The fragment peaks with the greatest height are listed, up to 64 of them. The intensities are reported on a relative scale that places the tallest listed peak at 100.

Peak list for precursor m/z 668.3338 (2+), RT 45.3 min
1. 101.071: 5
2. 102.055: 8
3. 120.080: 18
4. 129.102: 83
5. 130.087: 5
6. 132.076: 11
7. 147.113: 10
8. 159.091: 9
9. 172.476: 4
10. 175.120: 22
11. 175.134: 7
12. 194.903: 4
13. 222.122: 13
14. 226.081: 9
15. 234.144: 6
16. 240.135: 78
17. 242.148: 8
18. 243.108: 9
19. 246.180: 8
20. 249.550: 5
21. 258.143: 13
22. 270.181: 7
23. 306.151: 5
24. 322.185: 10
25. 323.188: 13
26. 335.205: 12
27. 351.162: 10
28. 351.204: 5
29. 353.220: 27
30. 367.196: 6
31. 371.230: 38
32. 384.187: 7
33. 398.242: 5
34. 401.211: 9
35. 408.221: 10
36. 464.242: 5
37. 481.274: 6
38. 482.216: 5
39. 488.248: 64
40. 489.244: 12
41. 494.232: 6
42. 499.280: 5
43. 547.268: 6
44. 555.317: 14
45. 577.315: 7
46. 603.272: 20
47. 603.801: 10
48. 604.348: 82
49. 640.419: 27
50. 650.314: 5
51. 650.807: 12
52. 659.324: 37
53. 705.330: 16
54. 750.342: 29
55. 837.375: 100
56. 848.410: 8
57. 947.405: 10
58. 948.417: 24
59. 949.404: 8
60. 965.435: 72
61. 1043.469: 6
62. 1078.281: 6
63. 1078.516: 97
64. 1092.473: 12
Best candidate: EKLQSFDSPER [0.99]
Mods: none
Error: +4.8 ppm
Bonds covered: 9 of 10
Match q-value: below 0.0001
Protein match: RNA-binding protein 6 (RBM6, P78332)
Measured neutral mass: 1334.653 Da
Marked peaks: immonium Q 101.071, a1 102.055, immonium F 120.080, y1 175.120, b2-H2O 240.135, internal LQ 242.148, b2 258.143, b3-H2O 353.220, b6(2+) 367.196, b3 371.230, y3-NH3 384.187, y3 401.211, b4-H2O 481.274, y4 488.248, b4 499.280, y5 603.272, y10(2+) 603.801, p-H2O(2+) 659.324, y6 750.342, y7 837.375, b7 848.410, y8-H2O 947.405, y8-NH3 948.417, y8 965.435, y9 1078.516

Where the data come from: Source organism: Homo sapiens. Sample details: material: anti-Flag immunoprecipitate from whole-cell lysate; extract: Flag affinity pull-down, SDS-PAGE gel bands. Enzyme: trypsin. Tandem mass spectra were obtained on Q Exactive HF by means of HCD fragmentation.